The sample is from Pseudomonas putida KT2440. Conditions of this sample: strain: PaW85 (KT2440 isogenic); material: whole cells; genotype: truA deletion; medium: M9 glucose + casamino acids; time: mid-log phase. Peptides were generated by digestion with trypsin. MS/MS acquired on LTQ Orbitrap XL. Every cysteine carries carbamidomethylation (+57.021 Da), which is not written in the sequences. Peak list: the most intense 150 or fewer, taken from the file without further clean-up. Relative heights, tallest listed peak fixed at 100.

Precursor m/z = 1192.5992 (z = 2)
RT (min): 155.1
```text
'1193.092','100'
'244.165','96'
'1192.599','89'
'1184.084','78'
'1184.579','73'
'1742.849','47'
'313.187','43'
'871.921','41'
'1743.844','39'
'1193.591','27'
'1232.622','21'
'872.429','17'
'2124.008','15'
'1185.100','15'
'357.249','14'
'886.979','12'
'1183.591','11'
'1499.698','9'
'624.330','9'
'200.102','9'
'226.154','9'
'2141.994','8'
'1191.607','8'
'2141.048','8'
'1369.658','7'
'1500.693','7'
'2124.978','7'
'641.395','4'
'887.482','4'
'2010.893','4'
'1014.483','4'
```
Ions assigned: 244.165 is y2+; 357.249 is y3+; 641.395 is y6+; 1232.622 is y12+; 1369.658 is y13+; 1742.849 is y16+; 871.921 is y16++; 200.102 is b2+; 313.187 is b3+; 1014.483 is b19++; 2141.048 is b20+; 226.154 is y2-H2O+; 1499.698 is y14-NH3+; 624.330 is b6-H2O+; 2010.893 is b19-NH3+; 2124.008 is b20-NH3+; 1183.591 is p-H2O++; 1184.084 is p-NH3++; 1192.599 is p++; 872.429 is y16++ 13C; 1184.579 is p-NH3++ 13C; 1193.092 is p++ 13C; 1193.591 is p++ 13C2; 1500.693 is y14-NH3+ 13C; 1743.844 is y16+ 13C
Interpretation: QAILTDPEFHGGSFQDQGVIPK, 0.90
Elemental formula: C107H162N28O34 | Calculated monoisotopic mass: 2383.1808 Da | Precursor error: +1.3 ppm | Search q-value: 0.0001 | Protein: Homoserine O-succinyltransferase (metXS, Q88CT3) | Location: 199-220 | Species: Pseudomonas putida | Observed mass: 2383.184 Da